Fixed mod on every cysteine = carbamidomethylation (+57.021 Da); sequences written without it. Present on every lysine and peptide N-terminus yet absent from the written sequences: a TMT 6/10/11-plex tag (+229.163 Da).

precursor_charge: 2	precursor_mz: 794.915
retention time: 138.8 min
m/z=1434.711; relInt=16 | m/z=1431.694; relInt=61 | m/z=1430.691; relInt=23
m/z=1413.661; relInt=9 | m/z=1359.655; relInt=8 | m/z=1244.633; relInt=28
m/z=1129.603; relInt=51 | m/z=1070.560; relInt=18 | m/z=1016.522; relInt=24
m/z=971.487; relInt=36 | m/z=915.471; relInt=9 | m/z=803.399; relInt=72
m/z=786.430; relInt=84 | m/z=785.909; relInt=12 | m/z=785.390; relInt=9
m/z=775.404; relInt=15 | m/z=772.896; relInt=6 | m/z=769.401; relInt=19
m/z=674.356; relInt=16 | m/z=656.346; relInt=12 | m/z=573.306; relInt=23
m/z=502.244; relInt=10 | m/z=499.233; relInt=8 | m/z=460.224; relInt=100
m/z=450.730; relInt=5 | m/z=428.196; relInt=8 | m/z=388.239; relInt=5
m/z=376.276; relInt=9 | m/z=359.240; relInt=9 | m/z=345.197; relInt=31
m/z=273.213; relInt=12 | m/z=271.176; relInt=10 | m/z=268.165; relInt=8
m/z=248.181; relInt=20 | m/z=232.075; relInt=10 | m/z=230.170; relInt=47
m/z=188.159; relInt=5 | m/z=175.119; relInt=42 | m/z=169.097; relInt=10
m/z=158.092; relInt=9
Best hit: DDITEPAVCALR
Posterior probability: 0.99
Elemental formula: C64[13C]4H114N17[15N]O23S | Calculated mass: 1587.8129 Da | Intensity explained: 80% | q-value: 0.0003 | Species: Homo sapiens | Neutral mass: 1587.815 Da | Residues the ladder does not order: P6-A7, A10-L11
Annotation: 460.224 -> b2; 786.430 -> y7; 803.399 -> b5; 1129.603 -> y10; 230.170 -> intact tag; 175.119 -> y1; 971.487 -> b7; 345.197 -> b1; 1244.633 -> y11; 1016.522 -> y9; 573.306 -> b3; 769.401 -> y7-NH3; 1070.560 -> b8; 674.356 -> b4; 775.404 -> a5; 785.909 -> precursor-H2O^2; 656.346 -> b4-H2O; 232.075 -> int. CA; 169.097 -> int. PA; 502.244 -> y4-NH3; 271.176 -> y2-NH3; 158.092 -> y1-NH3; 915.471 -> y8; 359.240 -> y3; 785.390 -> b5-H2O; 499.233 -> int. PAVCA; 428.196 -> int. PAVC; 268.165 -> int. PAV

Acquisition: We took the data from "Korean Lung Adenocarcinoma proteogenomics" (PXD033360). The biological material was derived from Homo sapiens. Sample details: material: lung tissue; clinical group: never-smoker lung adenocarcinoma without EGFR or ALK alteration; extract: tryptic peptides, high-pH reversed-phase fraction, global proteome; fraction: 15. Peptides were produced with trypsin as the protease. The instrument in this experiment was Q Exactive; ions were fragmented by HCD.